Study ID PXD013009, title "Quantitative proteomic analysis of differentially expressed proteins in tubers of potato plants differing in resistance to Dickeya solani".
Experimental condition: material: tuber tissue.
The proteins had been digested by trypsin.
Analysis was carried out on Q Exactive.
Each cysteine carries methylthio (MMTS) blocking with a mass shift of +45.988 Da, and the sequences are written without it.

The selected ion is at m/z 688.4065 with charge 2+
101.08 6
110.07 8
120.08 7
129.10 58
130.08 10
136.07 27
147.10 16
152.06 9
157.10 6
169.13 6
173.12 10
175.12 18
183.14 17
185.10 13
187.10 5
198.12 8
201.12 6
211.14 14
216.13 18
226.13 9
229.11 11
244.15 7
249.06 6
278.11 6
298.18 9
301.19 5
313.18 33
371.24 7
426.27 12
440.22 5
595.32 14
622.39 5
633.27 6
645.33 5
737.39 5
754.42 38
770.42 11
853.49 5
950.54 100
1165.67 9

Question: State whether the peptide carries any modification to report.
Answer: No, there is none to report.

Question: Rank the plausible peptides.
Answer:
1. LPSKPVPPSQAVR (prob. 99%)

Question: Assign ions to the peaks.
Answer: 175.12 is y1, 211.14 is b2, 298.18 is b3, 313.18 is int. PSK, 426.27 is b4, 622.39 is b6, 737.39 is y7-NH3, 754.42 is y7, 853.49 is y8, 950.54 is y9, 1165.67 is y11

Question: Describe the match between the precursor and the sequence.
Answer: Taking 688.4064 as the calculated m/z, the error equals +0.1 ppm.

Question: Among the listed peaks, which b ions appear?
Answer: b2, b3, b4 and b6.